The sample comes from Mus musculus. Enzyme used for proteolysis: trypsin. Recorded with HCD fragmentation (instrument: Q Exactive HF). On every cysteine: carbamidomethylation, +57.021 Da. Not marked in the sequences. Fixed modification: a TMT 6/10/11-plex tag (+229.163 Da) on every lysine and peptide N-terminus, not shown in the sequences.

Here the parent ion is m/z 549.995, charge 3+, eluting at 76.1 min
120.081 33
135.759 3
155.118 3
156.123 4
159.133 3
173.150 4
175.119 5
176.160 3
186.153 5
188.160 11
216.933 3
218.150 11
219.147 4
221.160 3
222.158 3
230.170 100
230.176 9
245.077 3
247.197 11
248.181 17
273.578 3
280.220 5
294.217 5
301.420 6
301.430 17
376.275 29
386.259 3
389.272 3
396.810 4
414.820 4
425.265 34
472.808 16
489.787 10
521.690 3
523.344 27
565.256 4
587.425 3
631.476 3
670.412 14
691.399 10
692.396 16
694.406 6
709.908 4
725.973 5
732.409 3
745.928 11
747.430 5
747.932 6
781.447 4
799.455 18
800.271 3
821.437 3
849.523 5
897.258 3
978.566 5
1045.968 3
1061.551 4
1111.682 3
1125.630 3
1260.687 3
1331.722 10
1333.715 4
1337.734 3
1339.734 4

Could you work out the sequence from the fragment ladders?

The precursor ion (m/z 549.995, charge 3+) has a neutral mass of 1646.963 Da.

For the y series, read from the C-terminus and start from water plus a proton (19.018):
y1 376.275: +357.257 = K(+229.16)
y2 523.344: +147.069 = F
y3 670.412: +147.068 = F
y4 799.455: +129.043 = E
y6 1061.551: +262.096 = maybe D + F, or M + M; order not shown
MH+ exceeds the last y ion by 586.42, corresponding to K(+229.16) with the terminal +229.16

The b series goes from the N-terminus, and its starting value is a proton (1.007):
b1 587.425: +586.418 = K(+229.16) with the terminal +229.16
b3 849.523: +262.098 = maybe D + F, or M + M; order not shown
b4 978.566: +129.043 = E
b5 1125.630: +147.064 = F
Between the last b ion and the whole peptide (MH+ - H2O): 504.33 = maybe F + K(+229.16); order not shown

These steps get as far as K[262.098 Da]EFFK, leaving the gaps open.

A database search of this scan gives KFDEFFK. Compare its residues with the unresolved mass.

262.098 = FD (calculated 262.095)
Total: 1646.964 Da calculated, 1646.963 Da from the precursor.

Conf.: firm
Explained peaks: [(120.081, "imm(F)"), (230.170, "whole tag"), (294.217, "b1^2+"), (376.275, "y1"), (425.265, "b3^2+"), (489.787, "b4^2+"), (523.344, "y2"), (587.425, "b1"), (670.412, "y3"), (781.447, "y4-18"), (799.455, "y4"), (849.523, "b3"), (978.566, "b4"), (1061.551, "y6"), (1125.630, "b5")]